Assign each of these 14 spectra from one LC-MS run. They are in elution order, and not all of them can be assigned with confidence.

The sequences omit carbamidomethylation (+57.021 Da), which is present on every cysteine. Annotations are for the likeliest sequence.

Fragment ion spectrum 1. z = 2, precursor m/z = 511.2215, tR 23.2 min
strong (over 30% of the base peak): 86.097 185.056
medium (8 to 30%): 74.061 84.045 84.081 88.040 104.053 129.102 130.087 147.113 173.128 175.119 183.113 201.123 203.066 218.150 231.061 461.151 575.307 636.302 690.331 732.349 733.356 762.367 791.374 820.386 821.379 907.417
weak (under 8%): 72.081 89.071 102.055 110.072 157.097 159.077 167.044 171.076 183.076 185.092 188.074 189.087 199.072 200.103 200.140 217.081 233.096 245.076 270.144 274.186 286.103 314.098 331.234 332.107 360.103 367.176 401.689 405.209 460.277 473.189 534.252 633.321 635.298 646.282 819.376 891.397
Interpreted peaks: 147.113 [y1 +K], 218.150 [y2 +A], 331.234 [y3 +L], 460.277 [y4 +E], 575.307 [y5 +D], 690.331 [y6 +D], 819.376 [y7 +E], 203.066 [b2 +N(deam)S], 332.107 [b3 +E], 129.102 [y1-H2O], 130.087 [y1-NH3], 200.140 [y2-H2O], 201.123 [y2-NH3], 185.056 [b2-H2O], 314.098 [b3-H2O], 88.040 [a1], 189.087 [int SE-CO], 199.072 [int SE-H2O], 217.081 [int SE], 231.061 [int DD], 245.076 [int ED], 360.103 [int EDD], 473.189 [int DDEL], 84.045 [immonium E-H2O], 84.081 [immonium K-NH3], 86.097 [immonium L/I], 102.055 [immonium E]
Best match: N(deam)SEDDELAK
Conf.: likely, 70%
Could also be: -

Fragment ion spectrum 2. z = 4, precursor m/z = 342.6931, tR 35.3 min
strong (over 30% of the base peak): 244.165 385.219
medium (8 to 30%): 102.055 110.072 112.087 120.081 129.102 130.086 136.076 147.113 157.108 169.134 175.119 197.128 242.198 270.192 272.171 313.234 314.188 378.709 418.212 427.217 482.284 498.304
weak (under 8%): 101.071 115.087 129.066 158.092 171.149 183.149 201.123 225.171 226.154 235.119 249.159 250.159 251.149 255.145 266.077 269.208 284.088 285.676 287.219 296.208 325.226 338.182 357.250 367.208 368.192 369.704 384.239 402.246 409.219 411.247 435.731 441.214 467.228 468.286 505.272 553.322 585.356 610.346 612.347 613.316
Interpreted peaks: 175.119 [y1 +R], 272.171 [y2 +P], 250.159 [y4^2 +AR], 285.676 [y5^2 +A], 314.188 [y6^2 +G], 378.709 [y7^2 +E], 435.731 [y8^2 +N], 270.192 [b2 +RL], 385.219 [b3 +D], 498.304 [b4 +I], 612.347 [b5 +N], 157.108 [y1-H2O], 158.092 [y1-NH3], 255.145 [y2-NH3], 411.247 [y3-NH3], 482.284 [y4-NH3], 553.322 [y5-NH3], 610.346 [y6-NH3], 369.704 [y7-H2O^2], 427.217 [y8-NH3^2], 367.208 [b3-H2O], 368.192 [b3-NH3], 242.198 [a2], 101.071 [int GA-CO], 129.066 [int GA], 102.055 [immonium E], 112.087 [immonium R-NH3]
Best match: RLDINEGAARPR
Conf.: near certain, 99%
Could also be: -

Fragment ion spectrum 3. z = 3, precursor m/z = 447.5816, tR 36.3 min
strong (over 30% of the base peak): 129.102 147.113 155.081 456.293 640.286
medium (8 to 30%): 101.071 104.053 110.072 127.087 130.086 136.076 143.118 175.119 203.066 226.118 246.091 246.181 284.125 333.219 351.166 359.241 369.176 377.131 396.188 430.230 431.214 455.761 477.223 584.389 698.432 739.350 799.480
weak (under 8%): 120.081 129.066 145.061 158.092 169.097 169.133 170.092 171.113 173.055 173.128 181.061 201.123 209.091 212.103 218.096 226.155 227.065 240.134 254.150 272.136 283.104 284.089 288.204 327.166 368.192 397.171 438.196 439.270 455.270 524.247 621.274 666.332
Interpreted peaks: 175.119 [y1 +R], 288.204 [y2 +L], 359.241 [y3 +A], 456.293 [y4 +P], 584.389 [y5 +K], 698.432 [y6 +N], 799.480 [y7 +T], 158.092 [y1-NH3], 439.270 [y4-NH3], 455.270 [y8-H2O^2], 455.761 [y8-NH3^2], 227.065 [b2-NH3], 283.104 [b3-H2O], 284.089 [b3-NH3], 396.188 [b4-H2O], 397.171 [b4-NH3], 524.247 [b5-H2O], 101.071 [a1]
Best match: QN(deam)GIQTNKPALR
Conf.: near certain, 99%
Could also be: -

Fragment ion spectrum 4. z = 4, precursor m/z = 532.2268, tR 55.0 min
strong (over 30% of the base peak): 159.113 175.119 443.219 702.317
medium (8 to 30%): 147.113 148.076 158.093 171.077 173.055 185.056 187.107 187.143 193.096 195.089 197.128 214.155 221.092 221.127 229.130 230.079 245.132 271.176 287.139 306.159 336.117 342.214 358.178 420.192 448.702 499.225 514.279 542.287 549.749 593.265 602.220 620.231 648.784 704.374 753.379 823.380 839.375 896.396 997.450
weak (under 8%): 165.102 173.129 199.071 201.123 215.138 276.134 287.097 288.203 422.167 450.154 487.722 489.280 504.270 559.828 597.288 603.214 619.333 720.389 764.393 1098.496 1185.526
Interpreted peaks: 175.119 [y1 +R], 306.159 [y2 +M], 443.219 [y3 +H], 542.287 [y4 +V], 702.317 [y5 +C], 839.375 [y6 +H], 420.192 [y6^2], 896.396 [y7 +G], 448.702 [y7^2], 997.450 [y8 +T], 499.225 [y8^2], 1098.496 [y9 +T], 549.749 [y9^2], 1185.526 [y10 +S], 593.265 [y10^2], 158.093 [y1-NH3], 648.784 [y11-NH3^2], 173.055 [int GD], 195.089 [int GH], 230.079 [int GDG], 276.134 [int FQ], 287.097 [int GDGG]
Best match: (ac)-YGDGGSSFQSTTGHCVHMR
Conf.: near certain, 99%
Could also be: -

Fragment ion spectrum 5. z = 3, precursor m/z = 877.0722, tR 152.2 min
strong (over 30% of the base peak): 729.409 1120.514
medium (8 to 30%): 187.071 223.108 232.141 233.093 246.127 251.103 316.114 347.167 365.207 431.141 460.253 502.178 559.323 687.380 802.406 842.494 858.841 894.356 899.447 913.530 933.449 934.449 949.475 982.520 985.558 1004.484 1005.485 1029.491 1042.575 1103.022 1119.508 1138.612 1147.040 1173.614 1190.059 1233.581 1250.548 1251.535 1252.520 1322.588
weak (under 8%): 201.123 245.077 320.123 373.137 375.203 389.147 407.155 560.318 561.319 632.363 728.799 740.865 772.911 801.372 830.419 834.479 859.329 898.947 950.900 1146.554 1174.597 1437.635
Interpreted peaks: 561.319 [y4], 632.363 [y5 +A], 729.409 [y6 +P], 365.207 [y6^2], 842.494 [y7 +L], 913.530 [y8 +A], 1042.575 [y9 +E], 1173.614 [y10 +M], 772.911 [y13^2 +RNT], 830.419 [y14^2 +D], 898.947 [y15^2 +H], 949.475 [y16^2 +T], 1029.491 [y17^2 +C], 1103.022 [y18^2 +F], 1190.059 [y20^2 +SS], 1233.581 [y21^2 +S], 251.103 [b2 +YS], 728.799 [b12^2], 858.841 [b14^2 +ME], 894.356 [b15^2 +A], 950.900 [b16^2 +L], 233.093 [b2-H2O], 320.123 [b3-H2O], 407.155 [b4-H2O], 223.108 [a2], 899.447 [y15^2 iso1]
Best match: YSSSFCTHDRNTMEALPACLLR
Conf.: near certain, 99%
Could also be: -

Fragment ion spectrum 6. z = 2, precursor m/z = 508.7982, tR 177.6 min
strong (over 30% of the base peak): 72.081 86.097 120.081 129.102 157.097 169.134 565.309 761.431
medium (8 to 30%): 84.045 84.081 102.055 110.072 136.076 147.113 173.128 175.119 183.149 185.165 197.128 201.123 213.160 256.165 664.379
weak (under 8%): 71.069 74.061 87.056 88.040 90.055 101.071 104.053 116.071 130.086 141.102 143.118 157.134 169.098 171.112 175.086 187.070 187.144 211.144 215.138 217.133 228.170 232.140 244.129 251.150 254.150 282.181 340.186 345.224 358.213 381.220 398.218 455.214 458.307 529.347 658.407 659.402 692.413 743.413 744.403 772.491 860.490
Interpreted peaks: 175.119 [y1 +R], 345.224 [y3 +GI], 565.309 [y5 +GY], 664.379 [y6 +V], 761.431 [y7 +P], 381.220 [y7^2], 157.097 [b1 +(carb)-L], 256.165 [b2 +V], 744.403 [y7-NH3], 129.102 [a1], 228.170 [a2], 143.118 [int GI-CO], 169.134 [int VP-CO], 171.112 [int GI], 197.128 [int VP], 254.150 [int PVG], 72.081 [immonium V], 86.097 [immonium L/I], 136.076 [immonium Y]
Best match: (carb)-LVPVGYGIR
Conf.: near certain, 99%
Could also be: -

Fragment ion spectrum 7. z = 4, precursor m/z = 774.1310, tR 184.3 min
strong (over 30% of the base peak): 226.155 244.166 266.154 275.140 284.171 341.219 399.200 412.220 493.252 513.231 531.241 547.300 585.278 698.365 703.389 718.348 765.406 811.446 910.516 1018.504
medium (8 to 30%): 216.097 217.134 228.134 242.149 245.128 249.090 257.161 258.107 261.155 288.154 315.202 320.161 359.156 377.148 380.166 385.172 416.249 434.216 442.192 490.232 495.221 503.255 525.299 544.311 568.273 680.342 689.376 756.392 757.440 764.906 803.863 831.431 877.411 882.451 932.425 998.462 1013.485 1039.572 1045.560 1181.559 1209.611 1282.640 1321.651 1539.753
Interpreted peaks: 284.171 [y2 +HK], 399.200 [y3 +D], 585.278 [y4 +W], 698.365 [y5 +L], 811.446 [y6 +I], 910.516 [y7 +V], 1039.572 [y8 +E], 1282.640 [y10 +DQ], 1539.753 [y13 +DAA], 1181.559 [y20^2], 320.161 [b3 +TAF], 680.342 [y5-H2O], 258.107 [int DAA], 341.219 [int VQI], 412.220 [int PSVQ], 495.221 [int EEHV]
Best match: TAFPSVQINTEEHVDAADQEVILWDHK via the M+1 peak
Conf.: very likely, 90%
Could also be: -

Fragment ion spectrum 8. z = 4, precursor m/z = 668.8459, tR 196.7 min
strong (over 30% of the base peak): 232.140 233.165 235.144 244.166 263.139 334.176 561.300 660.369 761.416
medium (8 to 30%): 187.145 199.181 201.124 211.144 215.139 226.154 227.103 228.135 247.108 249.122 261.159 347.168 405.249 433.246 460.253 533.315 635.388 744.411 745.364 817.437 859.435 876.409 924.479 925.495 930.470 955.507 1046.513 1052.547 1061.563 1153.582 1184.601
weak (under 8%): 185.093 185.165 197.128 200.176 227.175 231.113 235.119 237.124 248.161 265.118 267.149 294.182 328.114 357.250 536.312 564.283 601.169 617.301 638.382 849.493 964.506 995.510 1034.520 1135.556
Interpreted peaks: 232.140 [y2 +GR], 347.168 [y3 +D], 460.253 [y4 +L], 561.300 [y5 +T], 660.369 [y6 +V], 761.416 [y7 +T], 924.479 [y8 +Y], 995.510 [y9 +A], 1052.547 [y10 +G], 1153.582 [y11 +T], 263.139 [b2 +YV], 334.176 [b3 +A], 433.246 [b4 +V], 564.283 [b5 +M], 1034.520 [y10-H2O], 235.144 [a2], 405.249 [a4], 187.145 [int LT-CO], 197.128 [int LT-H2O], 201.124 [int TV], 211.144 [int PL], 215.139 [int LT], 235.119 [int PH], 237.124 [int YT-CO], 247.108 [int YT-H2O], 265.118 [int YT], 617.301 [int PPHIGD]
Best match: YVAVMPPHIGDQPLTGAYTVTLDGR via the M+1 peak
Conf.: very likely, 90%
Could also be: -

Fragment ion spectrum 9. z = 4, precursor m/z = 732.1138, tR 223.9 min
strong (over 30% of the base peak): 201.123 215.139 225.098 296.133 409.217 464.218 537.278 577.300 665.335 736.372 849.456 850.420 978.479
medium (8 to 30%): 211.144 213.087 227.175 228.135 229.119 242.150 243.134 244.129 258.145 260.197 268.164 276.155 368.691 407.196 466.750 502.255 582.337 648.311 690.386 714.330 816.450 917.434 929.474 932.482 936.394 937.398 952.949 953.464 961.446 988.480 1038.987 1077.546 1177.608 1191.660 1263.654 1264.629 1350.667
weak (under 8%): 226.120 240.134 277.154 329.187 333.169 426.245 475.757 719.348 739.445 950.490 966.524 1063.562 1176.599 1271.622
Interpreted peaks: 276.155 [y2 +EK], 407.196 [y3 +M], 464.218 [y4 +G], 577.300 [y5 +L], 690.386 [y6 +L], 850.420 [y7 +C], 978.479 [y8 +Q], 1077.546 [y9 +V], 1176.599 [y10 +V], 1263.654 [y11 +S], 1350.667 [y12 +S], 917.434 [y17^2], 952.949 [y18^2 +A], 988.480 [y19^2 +A], 1038.987 [y20^2 +T], 225.098 [b2 +SH], 296.133 [b3 +A], 409.217 [b4 +L], 537.278 [b5 +Q], 665.335 [b6 +Q], 333.169 [b6^2], 736.372 [b7 +A], 368.691 [b7^2], 849.456 [b8 +L], 950.490 [b9 +T], 475.757 [b9^2], 258.145 [y2-H2O], 961.446 [y8-NH3], 648.311 [b6-NH3], 719.348 [b7-NH3], 932.482 [b9-H2O], 466.750 [b9-H2O^2], 215.139 [int LT], 226.120 [int TAA-H2O], 227.175 [int LL], 228.135 [int VQ], 242.150 [int LQ], 244.129 [int TAA]
Best match: SHALQQALTAAASMGHSSVVQCLLGMEK
Conf.: near certain, 99%
Could also be: -

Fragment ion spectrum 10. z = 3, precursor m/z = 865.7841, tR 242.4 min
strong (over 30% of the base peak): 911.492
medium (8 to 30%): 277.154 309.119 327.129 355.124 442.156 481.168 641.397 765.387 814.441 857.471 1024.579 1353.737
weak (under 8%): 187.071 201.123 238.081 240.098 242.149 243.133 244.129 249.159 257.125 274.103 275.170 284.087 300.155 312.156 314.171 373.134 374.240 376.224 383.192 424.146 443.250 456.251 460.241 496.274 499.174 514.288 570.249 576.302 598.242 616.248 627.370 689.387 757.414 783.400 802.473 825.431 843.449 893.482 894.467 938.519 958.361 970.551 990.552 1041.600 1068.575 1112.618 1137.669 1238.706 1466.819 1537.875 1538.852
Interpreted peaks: 460.241 [y4], 814.441 [y7 +PTR], 911.492 [y8 +P], 456.251 [y8^2], 1024.579 [y9 +L], 1137.669 [y10 +I], 1238.706 [y11 +T], 1353.737 [y12 +D], 1466.819 [y13 +L], 990.552 [y18^2], 187.071 [b2 +EG], 373.134 [b4 +N(deam)A], 244.129 [y2-H2O], 893.482 [y8-H2O], 894.467 [y8-NH3], 825.431 [y15-NH3^2], 938.519 [y17-NH3^2], 284.087 [b3-H2O], 355.124 [b4-H2O], 442.156 [b5-H2O], 499.174 [b6-H2O], 598.242 [b7-H2O], 274.103 [a3], 201.123 [int SL], 243.133 [int LE], 300.155 [int ALD], 314.171 [int LEA], 443.250 [int SLLE]
Best match: EGN(deam)ASGVSLLEALDTILPPTRPTDK
Conf.: very likely, 90%
Could also be: -

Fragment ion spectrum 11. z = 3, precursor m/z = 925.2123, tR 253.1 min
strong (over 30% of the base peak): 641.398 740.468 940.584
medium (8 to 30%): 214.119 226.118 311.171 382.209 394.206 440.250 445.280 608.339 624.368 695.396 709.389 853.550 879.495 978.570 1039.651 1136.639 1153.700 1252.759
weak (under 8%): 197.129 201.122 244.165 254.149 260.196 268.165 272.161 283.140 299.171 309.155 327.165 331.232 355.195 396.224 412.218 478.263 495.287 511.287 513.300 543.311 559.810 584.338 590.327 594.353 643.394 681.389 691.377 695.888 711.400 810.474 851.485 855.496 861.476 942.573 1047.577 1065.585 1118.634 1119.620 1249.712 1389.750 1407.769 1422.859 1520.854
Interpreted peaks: 260.196 [y2 +LK], 331.232 [y3 +A], 445.280 [y4 +N], 641.398 [y6 +PV], 740.468 [y7 +V], 853.550 [y8 +L], 940.584 [y9 +S], 1039.651 [y10 +V], 1153.700 [y11 +N], 1252.759 [y12 +V], 1422.859 [y14 +GL], 394.206 [b4], 608.339 [b6 +TL], 709.389 [b7 +T], 879.495 [b9 +GL], 978.570 [b10 +V], 1065.585 [b11 +S], 1136.639 [b12 +A], 1249.712 [b13 +L], 1407.769 [b15 +TG], 1520.854 [b16 +L], 624.368 [y6-NH3], 590.327 [b6-H2O], 691.377 [b7-H2O], 861.476 [b9-H2O], 1047.577 [b11-H2O], 1118.634 [b12-H2O], 1119.620 [b12-NH3], 681.389 [a7], 197.129 [int VP], 201.122 [int SL], 214.119 [int VN], 226.118 [int PQ], 254.149 [int LTG-H2O], 272.161 [int LTG], 299.171 [int NAL], 309.155 [int PQT-H2O], 311.171 [int PVN], 327.165 [int PQT], 382.209 [int PVNA], 440.250 [int PQTL]
Best match: PAPQTLTGLVSALTGLVNVSLVPVNALK via the M+1 peak
Conf.: very likely, 90%
Could also be: -

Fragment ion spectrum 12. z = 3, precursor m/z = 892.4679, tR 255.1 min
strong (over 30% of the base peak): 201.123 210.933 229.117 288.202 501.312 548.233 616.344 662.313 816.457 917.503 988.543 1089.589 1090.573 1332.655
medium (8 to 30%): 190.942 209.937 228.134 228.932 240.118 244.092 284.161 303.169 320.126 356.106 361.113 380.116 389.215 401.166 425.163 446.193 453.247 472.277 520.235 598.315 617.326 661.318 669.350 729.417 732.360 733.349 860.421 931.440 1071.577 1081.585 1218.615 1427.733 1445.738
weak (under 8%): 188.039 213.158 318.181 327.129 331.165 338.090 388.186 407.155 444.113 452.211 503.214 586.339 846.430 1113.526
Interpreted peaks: 288.202 [y2 +LR], 501.312 [y4 +NV], 616.344 [y5 +D], 729.417 [y6 +L], 816.457 [y7 +S], 917.503 [y8 +T], 988.543 [y9 +A], 1089.589 [y10 +T], 1218.615 [y11 +E], 1332.655 [y12 +N], 1445.738 [y13 +L], 229.117 [b2 +DL], 401.166 [b4 +DG], 548.233 [b5 +F], 661.318 [b6 +L], 732.360 [b7 +A], 860.421 [b8 +Q], 931.440 [b9 +A], 1071.577 [y10-H2O], 1427.733 [y13-H2O], 201.123 [a2], 520.235 [a5], 213.158 [int IV], 228.134 [int LN], 244.092 [int NE], 318.181 [int GFL], 320.126 [int DGF], 389.215 [int GFLA]
Best match: DLDGFLAQASIVLNETATSLDNVLR
Conf.: near certain, 99%
Could also be: -

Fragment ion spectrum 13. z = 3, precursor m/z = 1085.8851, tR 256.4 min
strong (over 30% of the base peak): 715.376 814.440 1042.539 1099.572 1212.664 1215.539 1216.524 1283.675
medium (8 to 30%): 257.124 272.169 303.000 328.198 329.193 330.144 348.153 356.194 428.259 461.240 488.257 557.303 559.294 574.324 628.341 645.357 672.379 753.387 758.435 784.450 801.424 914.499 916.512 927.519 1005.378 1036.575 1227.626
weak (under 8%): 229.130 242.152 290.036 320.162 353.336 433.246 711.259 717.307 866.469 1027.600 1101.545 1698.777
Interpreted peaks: 272.169 [y2 +PR], 329.193 [y3 +G], 428.259 [y4 +V], 557.303 [y5 +E], 628.341 [y6 +A], 715.376 [y7 +S], 814.440 [y8 +V], 927.519 [y9 +L], 1042.539 [y10 +D], 1099.572 [y11 +G], 1212.664 [y12 +I], 1283.675 [y13 +A], 717.307 [b5], 1005.378 [b7 +CQ], 1215.539 [b9 +PI], 242.152 [int AIG], 330.144 [int PSY-H2O], 348.153 [int PSY], 461.240 [int IPSY], 574.324 [int PSYLI], 645.357 [int PSYLIA]
Best match: FFFQM(ox)CQPIPSYLIALAIGDLVSAEVGPR
Conf.: very likely, 90%
Could also be: -

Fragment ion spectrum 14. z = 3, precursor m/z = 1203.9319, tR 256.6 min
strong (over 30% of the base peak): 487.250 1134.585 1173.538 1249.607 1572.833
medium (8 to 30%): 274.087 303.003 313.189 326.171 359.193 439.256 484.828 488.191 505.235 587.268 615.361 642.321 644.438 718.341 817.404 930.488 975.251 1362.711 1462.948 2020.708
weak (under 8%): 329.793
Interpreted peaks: 505.235 [y4], 718.341 [y6 +NV], 817.404 [y7 +V], 930.488 [y8 +L], 1134.585 [y10 +GF], 1249.607 [y11 +D], 1362.711 [y12 +L], 1572.833 [y14 +PL], 359.193 [b4], 487.250 [b5 +Q], 587.268 [y5-NH3], 439.256 [int PLLD]
Best match: SSLAQPQMMVVSDVADMFVPLLDGFLVNVNESR via the M+1 peak
Conf.: very likely, 90%
Could also be: -

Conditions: The specimen is from Homo sapiens. Conditions of this sample: material: cell line; strain: OVKATE. The enzyme used for digestion was trypsin. Acquired with HCD fragmentation.